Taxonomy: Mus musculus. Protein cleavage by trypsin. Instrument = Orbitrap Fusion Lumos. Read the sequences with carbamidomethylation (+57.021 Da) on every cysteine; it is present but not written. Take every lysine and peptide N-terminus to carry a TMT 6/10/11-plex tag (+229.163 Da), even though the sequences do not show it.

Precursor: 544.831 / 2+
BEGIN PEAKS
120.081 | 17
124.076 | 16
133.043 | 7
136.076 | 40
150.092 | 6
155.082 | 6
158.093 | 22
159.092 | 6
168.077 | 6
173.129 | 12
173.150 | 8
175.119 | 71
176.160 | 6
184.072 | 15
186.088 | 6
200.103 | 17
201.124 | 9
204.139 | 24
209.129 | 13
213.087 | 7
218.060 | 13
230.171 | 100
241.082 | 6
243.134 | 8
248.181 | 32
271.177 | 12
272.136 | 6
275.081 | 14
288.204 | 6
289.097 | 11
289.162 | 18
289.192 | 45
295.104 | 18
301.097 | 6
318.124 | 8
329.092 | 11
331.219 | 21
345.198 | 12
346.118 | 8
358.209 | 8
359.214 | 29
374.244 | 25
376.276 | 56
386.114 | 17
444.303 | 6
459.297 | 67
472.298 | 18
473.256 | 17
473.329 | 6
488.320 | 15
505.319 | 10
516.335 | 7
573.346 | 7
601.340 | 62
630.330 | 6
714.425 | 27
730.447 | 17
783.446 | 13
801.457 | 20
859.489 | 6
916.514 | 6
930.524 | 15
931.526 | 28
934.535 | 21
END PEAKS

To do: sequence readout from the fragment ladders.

Given a precursor m/z of 544.831 and a charge of 2+, the neutral mass equals 1087.647 Da.

The y ladder begins at 19.018 (water plus a proton) and is read from the C-terminus:
y1 175.119: +156.101 = R
y2 288.204: +113.085 = L/I
y4 488.320: +200.116 = a gap, perhaps L/I + S, or T + V
y6 730.447: +242.127 = a gap, perhaps E + L/I
Subtract the last y ion from the whole peptide (MH+): 358.21 = E with the terminal +229.16

The b series is read from the N-terminus and starts from a proton (1.007):
b1 359.214: +358.207 = E with the terminal +229.16
b2 472.298: +113.084 = L/I
b3 601.340: +129.042 = E
b4 714.425: +113.085 = L/I
b5 801.457: +87.032 = S
Spacing between the final b ion and MH+ minus water: 269.19 = a gap, perhaps L/I + R

The peptide that matches is ELEISLR, with a calculated mass of 1087.644 Da. These steps cannot tell L from I.

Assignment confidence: 99%
Assignments:
tag ion 230.17
y(1) 175.12
b(3) 601.34
b(1) 359.21
b(4) 714.43
y(1)-NH3 158.09
a(1) 331.22
b(5) 801.46
b(2) 472.30
y(6) 730.45
y(4) 488.32
b(5)-H2O 783.45
y(2)-NH3 271.18
y(3)-NH3 358.21
a(3) 573.35
a(2) 444.30
y(2) 288.20